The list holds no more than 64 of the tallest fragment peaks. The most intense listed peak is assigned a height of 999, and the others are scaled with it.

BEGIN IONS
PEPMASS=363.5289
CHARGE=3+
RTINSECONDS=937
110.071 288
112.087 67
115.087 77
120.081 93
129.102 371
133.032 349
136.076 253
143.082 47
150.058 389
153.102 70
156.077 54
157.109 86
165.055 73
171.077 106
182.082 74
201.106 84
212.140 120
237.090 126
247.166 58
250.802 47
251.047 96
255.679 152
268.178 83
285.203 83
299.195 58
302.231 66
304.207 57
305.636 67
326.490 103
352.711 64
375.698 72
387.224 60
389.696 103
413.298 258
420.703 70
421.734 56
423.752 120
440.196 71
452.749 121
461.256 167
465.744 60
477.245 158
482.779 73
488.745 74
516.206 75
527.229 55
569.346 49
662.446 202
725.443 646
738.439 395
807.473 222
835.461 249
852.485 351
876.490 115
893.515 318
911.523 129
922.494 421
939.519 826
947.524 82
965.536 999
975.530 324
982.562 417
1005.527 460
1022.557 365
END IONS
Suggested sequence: RKKPPMNSM 0.99
PTMs: none
Calculated monoisotopic mass: 1087.5631 Da
Mass error: +1.7 ppm
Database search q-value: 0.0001
Taxon: Homo sapiens
Measured neutral mass: 1087.565 Da
Order taken from the database: R1-K2
Fragment matches: y1 at 150.058 | y2 at 237.090 | b2 at 285.203 | b3 at 413.298 | b4++ at 255.679 | b5++ at 304.207 | b6 at 738.439 | b7 at 852.485 | b8 at 939.519 | b2-NH3 at 268.178 | b4-NH3++ at 247.166 | b7-NH3 at 835.461 | b8-NH3 at 922.494 | b8-H2O++ at 461.256 | a8 at 911.523 | internal PPMN at 440.196 | internal PPMNS at 527.229 | immonium R-NH3 at 112.087

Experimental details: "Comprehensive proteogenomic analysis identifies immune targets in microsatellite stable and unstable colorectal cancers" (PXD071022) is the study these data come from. The specimen is from Homo sapiens. Sample conditions: material: primary tumor tissue (colon); clinical group: colorectal adenocarcinoma; extract: HLA class I peptides (W6/32 immunoprecipitation). Prep note: protease digestion skipped. The instrument was Orbitrap Ascend.